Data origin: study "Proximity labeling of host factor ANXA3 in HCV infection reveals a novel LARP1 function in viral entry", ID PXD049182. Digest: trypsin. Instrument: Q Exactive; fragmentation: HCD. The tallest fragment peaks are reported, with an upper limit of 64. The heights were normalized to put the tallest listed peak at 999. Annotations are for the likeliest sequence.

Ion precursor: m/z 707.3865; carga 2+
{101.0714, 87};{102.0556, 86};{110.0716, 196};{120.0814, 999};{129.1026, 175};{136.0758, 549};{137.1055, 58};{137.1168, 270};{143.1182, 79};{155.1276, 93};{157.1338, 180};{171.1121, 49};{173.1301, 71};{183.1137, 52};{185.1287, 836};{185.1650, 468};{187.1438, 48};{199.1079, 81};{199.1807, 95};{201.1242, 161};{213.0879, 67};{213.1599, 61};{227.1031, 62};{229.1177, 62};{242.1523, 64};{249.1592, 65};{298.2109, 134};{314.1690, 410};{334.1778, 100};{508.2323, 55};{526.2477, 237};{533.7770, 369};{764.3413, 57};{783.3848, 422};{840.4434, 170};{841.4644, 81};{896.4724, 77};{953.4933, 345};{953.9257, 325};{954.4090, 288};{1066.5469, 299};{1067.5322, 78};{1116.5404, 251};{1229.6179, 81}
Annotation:
ion	m/z
b2	185.1287
imm Y	136.0758
y7	783.3848
y2	314.1690
y9	953.4933
y10	1116.5404
y4	526.2477
a2	157.1338
internal SI	201.1242
b3	298.2109
internal LYG	334.1778
imm E	102.0556
b12	1229.6179
internal GL-CO	143.1182
y8	896.4724
internal PD	213.0879
y4-H2O	508.2323
internal SI-H2O	183.1137
internal GL	171.1121
Top hit: IALYGLGSIPDER[Label:13C(6)15N(4)] 0.99
Modifications: a heavy SILAC label on R13
Molecular formula: C57[13C]6H102N12[15N]4O20
Calculated monoisotopic mass: 1412.7539 Da
Precursor error: +3.2 ppm
Backbone bonds with an ion: 8 of 12
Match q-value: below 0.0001
Measured neutral mass: 1412.758 Da
Order not fixed by the main ion series: I1-A2, G7-I9, P10-D11